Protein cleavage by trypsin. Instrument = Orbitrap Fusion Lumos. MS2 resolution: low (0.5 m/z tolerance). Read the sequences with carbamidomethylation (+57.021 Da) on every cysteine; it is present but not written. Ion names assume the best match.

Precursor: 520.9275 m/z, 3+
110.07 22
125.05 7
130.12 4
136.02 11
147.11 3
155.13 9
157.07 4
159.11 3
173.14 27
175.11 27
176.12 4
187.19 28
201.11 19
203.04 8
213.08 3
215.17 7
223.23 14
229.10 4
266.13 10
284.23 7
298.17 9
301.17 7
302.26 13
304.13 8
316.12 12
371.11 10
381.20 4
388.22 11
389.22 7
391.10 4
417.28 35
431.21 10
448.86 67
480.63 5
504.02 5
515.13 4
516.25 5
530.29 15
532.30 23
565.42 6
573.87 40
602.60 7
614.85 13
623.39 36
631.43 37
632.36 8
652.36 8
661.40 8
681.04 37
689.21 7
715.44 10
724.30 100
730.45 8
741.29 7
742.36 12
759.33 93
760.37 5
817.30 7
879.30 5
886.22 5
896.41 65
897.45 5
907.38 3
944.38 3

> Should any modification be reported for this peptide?
No, none to report.

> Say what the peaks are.
y1 (175.11) | y2 (304.13) | y3 (417.28) | y4 (532.30) | y5 (631.43) | y6 (759.33) | y7 (896.41) | y7^2 (448.86) | y8^2 (530.29) | y9^2 (573.87) | y10^2 (623.39) | y11^2 (681.04) | y12^2 (724.30) | b2 (201.11) | b3 (316.12) | y1-H2O (157.07) | y6-NH3 (742.36) | y12-H2O^2 (715.44) | b3-H2O (298.17) | a2 (173.14) | imm(H) (110.07) | imm(Y) (136.02) | y5 isotope (632.36) | y6 isotope (760.37) | y7 isotope (897.45)

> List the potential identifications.
LSDVSYHQVDLER 99%

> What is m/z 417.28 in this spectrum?
The signal at m/z 417.28 is annotated y3: the last 3 residues (LER), charge 1+.

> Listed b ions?
b2 and b3.

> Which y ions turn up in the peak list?
y1, y2, y3, y4, y5, y6, y7, y8, y9, y10, y11 and y12.

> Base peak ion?
The annotation at m/z 724.30 is y12^2, which stands for the last 12 residues (SDVSYHQVDLER), charge 2+.